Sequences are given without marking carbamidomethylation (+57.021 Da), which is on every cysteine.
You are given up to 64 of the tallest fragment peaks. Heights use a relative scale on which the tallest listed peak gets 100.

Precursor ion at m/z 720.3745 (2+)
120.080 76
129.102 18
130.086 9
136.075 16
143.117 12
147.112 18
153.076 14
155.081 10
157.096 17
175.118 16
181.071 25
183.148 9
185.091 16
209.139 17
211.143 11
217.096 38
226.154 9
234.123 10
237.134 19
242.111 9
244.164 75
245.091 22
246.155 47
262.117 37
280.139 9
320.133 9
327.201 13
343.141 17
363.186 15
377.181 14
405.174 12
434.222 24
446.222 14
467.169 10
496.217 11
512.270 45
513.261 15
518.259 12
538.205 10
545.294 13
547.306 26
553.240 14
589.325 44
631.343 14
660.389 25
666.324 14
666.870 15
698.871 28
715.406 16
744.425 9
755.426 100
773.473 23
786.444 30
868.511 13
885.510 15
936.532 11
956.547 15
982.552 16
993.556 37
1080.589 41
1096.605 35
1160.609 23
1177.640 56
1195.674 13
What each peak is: 120.080 [imm F], 1177.640 [y11], 589.325 [y11²⁺], 1080.589 [y10], 993.556 [y9], 262.117 [b2], 547.306 [y5], 660.389 [y6], 434.222 [y4], 1160.609 [y11-NH3], 773.473 [y7], 245.091 [b2-NH3], 129.102 [y1-H2O], 147.112 [y1], 136.075 [imm Y], 363.186 [y3], 631.343 [int PSGYLL], 518.259 [int PSGYL], 405.174 [int PSGY], 936.532 [y8], 234.123 [a2], 130.086 [y1-NH3], 242.111 [int PSG]
Top hit: FNPSGYLLLASEK at M+1
Certainty: fairly confident, 90%
Chemical formula: C67H103N15O20
Neutral mass: 1438.734 Da (M+1 peak)
Stretches of unproven order: F1-N2, S11-E12

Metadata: Sample organism: Homo sapiens. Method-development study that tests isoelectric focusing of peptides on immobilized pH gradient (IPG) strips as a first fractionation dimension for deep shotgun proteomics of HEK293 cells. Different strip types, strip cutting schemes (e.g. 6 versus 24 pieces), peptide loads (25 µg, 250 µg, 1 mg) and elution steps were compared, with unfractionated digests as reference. Recorded for this sample: run type: fraction series; strain: HEK293; material: cells; dose: 1 mg peptide; fraction: 03. Proteins were proteolysed with trypsin. Fragmentation used: HCD.